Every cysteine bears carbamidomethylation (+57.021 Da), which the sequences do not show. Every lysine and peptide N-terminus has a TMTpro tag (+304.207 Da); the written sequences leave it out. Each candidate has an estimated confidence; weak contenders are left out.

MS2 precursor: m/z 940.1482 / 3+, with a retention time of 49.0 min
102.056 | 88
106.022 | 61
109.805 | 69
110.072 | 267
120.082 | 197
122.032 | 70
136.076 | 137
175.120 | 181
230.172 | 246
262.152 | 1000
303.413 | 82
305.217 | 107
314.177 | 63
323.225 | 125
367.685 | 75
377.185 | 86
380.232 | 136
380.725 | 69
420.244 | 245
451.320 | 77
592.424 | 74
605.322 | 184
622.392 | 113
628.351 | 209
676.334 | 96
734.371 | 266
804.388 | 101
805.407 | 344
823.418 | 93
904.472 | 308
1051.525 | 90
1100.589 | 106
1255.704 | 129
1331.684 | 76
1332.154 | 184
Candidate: DGQEAVFAYYDKFAVEDSR (very high, 99%)
Modifications: only the fixed ones | Precursor mass error: +4.3 ppm | Share of listed intensity explained: 64% | Cleavages seen: 11 of 18 | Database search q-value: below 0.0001 | Measured neutral mass: 2817.423 Da
Ion assignments: y1 (175.120); y2 (262.152); y3 (377.185); y6 (676.334); y8 (1255.704); y8++ (628.351); b1 (420.244); b3 (605.322); b4 (734.371); b5 (805.407); b6 (904.472); b7 (1051.525); imm(E) (102.056); imm(F) (120.082); imm(Y) (136.076); whole tag (305.217)

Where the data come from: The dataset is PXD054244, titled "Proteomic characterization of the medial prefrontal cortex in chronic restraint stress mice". Sample source (organism): Mus musculus. Sample details: material: medial prefrontal cortex. The proteins were cleaved with trypsin. The mass spectrometer used for acquisition was Orbitrap Fusion Lumos.